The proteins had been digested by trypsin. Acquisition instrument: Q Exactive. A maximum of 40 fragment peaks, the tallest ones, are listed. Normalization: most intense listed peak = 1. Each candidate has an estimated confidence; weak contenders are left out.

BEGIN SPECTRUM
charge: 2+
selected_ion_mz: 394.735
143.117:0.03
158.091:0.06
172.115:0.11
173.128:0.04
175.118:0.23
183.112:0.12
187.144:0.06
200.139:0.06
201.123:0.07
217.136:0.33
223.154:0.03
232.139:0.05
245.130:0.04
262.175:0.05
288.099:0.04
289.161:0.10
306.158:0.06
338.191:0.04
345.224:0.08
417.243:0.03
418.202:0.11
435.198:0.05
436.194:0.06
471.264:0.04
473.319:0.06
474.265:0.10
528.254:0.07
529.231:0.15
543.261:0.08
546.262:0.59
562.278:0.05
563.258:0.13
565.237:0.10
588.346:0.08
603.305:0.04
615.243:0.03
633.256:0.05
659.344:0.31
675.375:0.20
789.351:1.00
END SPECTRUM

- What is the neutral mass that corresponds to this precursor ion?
  Evaluating 2 × (m/z − 1.00728) gives 787.455 Da.

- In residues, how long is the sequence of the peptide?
  7 residues long.

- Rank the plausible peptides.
  LSKDIGR
Match confidence: 0.98

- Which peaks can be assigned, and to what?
  158.091 → y1-NH3
173.128 → a2
175.118 → y1
183.112 → b2-H2O
201.123 → b2
232.139 → y2
338.191 → y6++
345.224 → y3
588.346 → y5
675.375 → y6

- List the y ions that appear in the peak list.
  y1, y2, y3, y5 and y6.

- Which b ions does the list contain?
  b2.

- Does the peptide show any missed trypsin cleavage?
  It contains 1, located after K3.

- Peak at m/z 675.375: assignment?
  m/z 675.375 = y6; the last 6 residues (SKDIGR), charge 1+.